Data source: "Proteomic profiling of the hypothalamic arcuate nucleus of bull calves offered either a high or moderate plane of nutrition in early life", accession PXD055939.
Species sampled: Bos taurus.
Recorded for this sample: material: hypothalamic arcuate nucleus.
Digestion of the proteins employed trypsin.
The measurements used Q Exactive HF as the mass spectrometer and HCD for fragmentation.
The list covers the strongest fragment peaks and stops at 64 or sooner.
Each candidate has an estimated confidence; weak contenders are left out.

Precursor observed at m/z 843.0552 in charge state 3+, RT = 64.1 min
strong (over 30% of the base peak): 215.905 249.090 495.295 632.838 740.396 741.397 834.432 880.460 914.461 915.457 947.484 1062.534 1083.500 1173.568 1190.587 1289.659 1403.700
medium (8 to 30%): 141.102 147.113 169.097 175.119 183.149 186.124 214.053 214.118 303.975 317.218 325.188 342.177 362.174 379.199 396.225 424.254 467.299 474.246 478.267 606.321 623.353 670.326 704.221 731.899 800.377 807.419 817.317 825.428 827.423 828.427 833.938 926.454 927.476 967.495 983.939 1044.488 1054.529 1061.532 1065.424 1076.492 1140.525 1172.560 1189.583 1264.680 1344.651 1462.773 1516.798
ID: TM[Oxidation]LPEDC[Carbamidomethyl]SDPTPLSSPLSGVHDR
Match probability: 90%
Precursor mass error: +2.8 ppm | Explained intensity: 19% | Bond coverage: 9 of 22 | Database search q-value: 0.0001 | From protein: Beta-galactosidase (GLB1, Q58D55) | Protein positions: 419-441 | Organism: Bos taurus | Order taken from the database: T1-M2, P4-D9, P10-T11, P12-L13, P16-L17, S18-D22
Peak assignments: 249.090 is b2, 632.838 is y12++, 880.460 is y8, 1083.500 is y20++, 362.174 is b3, 1264.680 is y12, 1054.529 is y10, 1462.773 is y14, 175.119 is y1, 967.495 is y9, 670.326 is y6, 731.899 is y14++
Another precursor seems to contribute: APLNVQFSSPGPGDAVK [z=2] - 147.113 is y1, 169.097 is b2, 317.218 is y3, 396.225 is b4, 495.295 is b5, 623.353 is b6, 740.396 is y8, 827.423 is y9, 914.461 is y10, 1061.532 is y11, 1189.583 is y12